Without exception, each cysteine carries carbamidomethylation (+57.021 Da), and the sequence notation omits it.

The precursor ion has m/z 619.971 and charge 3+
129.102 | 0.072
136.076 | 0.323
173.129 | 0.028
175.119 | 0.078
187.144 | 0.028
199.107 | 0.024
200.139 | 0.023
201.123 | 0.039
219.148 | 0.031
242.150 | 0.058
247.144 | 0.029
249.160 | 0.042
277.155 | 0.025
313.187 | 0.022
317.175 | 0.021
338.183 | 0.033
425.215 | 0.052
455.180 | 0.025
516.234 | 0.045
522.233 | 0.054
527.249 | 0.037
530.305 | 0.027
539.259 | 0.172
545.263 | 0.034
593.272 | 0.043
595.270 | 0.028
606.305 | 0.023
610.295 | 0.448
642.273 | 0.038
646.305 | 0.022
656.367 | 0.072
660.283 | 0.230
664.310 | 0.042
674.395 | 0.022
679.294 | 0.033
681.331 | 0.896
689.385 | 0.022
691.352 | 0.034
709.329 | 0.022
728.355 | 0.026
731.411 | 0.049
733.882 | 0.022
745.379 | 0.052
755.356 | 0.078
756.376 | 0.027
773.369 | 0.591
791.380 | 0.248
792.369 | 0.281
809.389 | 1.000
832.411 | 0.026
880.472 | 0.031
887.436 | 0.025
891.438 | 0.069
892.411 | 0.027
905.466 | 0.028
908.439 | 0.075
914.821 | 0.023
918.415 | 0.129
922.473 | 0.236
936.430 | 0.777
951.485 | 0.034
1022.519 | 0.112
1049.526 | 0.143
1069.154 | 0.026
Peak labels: {"175.119": "y1 +R", "338.183": "y2 +Y", "425.215": "y3 +S", "539.259": "y4 +N", "610.295": "y5 +A", "681.331": "y6 +A", "809.389": "y7 +Q", "922.473": "y8 +I", "545.263": "b5", "660.283": "b6 +D", "773.369": "b7 +L", "936.430": "b8 +Y", "1049.526": "b9 +I", "522.233": "y4-NH3", "593.272": "y5-NH3", "664.310": "y6-NH3", "791.380": "y7-H2O", "792.369": "y7-NH3", "527.249": "b5-H2O", "642.273": "b6-H2O", "755.356": "b7-H2O", "918.415": "b8-H2O", "908.439": "a8", "242.150": "internal IQ", "249.160": "internal LY-CO", "277.155": "internal LY", "313.187": "internal IQA", "136.076": "Imm-Y"}
Best match: KEDATDLYIQAANSYR
Chance of being right: 0.99
PTMs: none
Chemical formula: C80H124N22O29
Theoretical neutral mass: 1856.8905 Da
Intensity explained: 83%
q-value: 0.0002
Source protein: Uncharacterized protein (CAALFM_CR01350CA, Q5A9E7)
Location: 34-49
Observed mass: 1856.891 Da

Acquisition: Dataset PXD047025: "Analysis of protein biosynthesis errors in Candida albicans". Species sampled: Candida albicans. The study develops mass spectrometry and bioinformatics pipelines to detect low-level amino acid misincorporation across the Candida albicans proteome. It compares a wild-type strain with an engineered strain that misincorporates leucine at high levels at CUG codons. Each lysate was split into 8 gel fractions, and the fractions were reinjected using exclusion lists. Sample details: strain: T0; genotype: wild type; material: cells; medium: YPD; time: exponential phase (OD 1.0-1.5). Digestion of the proteins employed trypsin. Tandem mass spectra were obtained on Q Exactive.